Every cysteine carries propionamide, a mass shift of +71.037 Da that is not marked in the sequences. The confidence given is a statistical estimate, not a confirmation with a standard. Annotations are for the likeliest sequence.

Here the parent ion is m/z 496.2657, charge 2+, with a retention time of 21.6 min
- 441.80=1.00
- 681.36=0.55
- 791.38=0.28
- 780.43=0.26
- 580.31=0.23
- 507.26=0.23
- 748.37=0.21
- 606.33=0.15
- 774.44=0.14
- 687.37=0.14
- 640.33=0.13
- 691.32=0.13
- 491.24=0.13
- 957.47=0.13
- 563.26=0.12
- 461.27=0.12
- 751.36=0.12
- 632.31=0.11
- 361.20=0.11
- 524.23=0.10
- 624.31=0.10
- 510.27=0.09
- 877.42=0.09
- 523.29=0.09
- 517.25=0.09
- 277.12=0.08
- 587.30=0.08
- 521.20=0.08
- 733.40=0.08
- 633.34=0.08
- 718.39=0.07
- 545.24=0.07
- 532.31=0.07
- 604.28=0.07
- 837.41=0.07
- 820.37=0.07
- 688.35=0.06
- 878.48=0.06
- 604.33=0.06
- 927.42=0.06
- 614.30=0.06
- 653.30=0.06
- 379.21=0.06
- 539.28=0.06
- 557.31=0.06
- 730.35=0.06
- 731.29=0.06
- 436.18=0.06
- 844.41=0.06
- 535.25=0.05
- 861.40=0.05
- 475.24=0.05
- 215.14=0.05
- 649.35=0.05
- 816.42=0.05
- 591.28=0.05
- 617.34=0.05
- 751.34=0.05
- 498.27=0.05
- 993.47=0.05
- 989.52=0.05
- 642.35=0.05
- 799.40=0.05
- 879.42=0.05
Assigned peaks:
523.29  y4
580.31  y5
681.36  y6
780.43  y7
Ranked matches:
  NPVTGNYVK: 99%
PTMs: none
Theoretical neutral mass: 990.5134 Da
Precursor mass error: +3.4 ppm
Matched intensity: 16%
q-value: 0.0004
Neutral mass: 990.517 Da
Order taken from the database: N1-P2, N6-K9

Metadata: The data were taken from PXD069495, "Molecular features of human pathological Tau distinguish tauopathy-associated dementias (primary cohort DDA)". The sample was obtained from Homo sapiens. The sample: material: cerebral cortex; clinical group: chronic traumatic encephalopathy; extract: sarkosyl-insoluble fraction. Peptides were produced with trypsin as the protease. Acquisition instrument: timsTOF Pro.